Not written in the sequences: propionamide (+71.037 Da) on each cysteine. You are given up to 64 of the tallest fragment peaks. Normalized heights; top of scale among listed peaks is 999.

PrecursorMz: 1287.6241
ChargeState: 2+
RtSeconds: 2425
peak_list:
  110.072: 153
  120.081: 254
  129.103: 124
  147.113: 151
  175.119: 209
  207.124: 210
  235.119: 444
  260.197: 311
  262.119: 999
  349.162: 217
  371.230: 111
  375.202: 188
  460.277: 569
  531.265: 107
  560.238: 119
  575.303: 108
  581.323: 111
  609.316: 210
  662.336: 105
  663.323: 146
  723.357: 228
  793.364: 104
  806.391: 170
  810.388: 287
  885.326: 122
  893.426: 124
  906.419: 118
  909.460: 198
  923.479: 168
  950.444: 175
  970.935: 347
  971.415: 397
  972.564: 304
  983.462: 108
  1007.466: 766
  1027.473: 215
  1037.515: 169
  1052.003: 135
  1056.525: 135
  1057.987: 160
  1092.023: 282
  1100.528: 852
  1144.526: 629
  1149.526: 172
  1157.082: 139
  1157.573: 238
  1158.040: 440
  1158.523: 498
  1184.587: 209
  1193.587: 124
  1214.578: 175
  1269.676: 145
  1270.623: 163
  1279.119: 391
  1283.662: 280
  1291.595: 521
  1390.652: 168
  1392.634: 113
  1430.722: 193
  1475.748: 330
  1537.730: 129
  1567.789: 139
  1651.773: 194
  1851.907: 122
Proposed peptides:
- FNLPHNSLNFVFHGGSGSSDAEIK 0.99
Mods: none
Calculated mass: 2573.2299 Da
Cleavages seen: 20 of 23
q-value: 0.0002
Residues whose order the peaks leave open: F1-N2, G17-S18, A21-E22
What each peak is:
110.07	imm(H)
120.08	imm(F)
129.10	y1-H2O
147.11	y1
207.12	internal PH-CO
235.12	internal PH
260.20	y2
262.12	b2
349.16	internal PHN
371.23	y3-H2O
375.20	b3
460.28	y4
575.30	y5
581.32	a5
609.32	b5
662.34	y6
663.32	internal PHNSLN
723.36	b6
793.36	b7-NH3
806.39	y8
810.39	b7
893.43	y9
923.48	b8
950.44	y10
983.46	y19++
1007.47	y11
1037.52	b9
1052.00	y20++
1057.99	b20++
1092.02	y21-NH3++
1100.53	y21++
1144.53	y12
1149.53	b22-NH3++
1157.08	y22++
1157.57	y22++ 13C
1158.04	b22++
1184.59	b10
1214.58	b23++
1279.12	precursor-NH3++
1283.66	b11
1291.60	y13
1390.65	y14
1430.72	b12
1537.73	y15
1567.79	b13
1651.77	y16
1851.91	y18

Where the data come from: The digestion used trypsin. Which instrument? Q Exactive.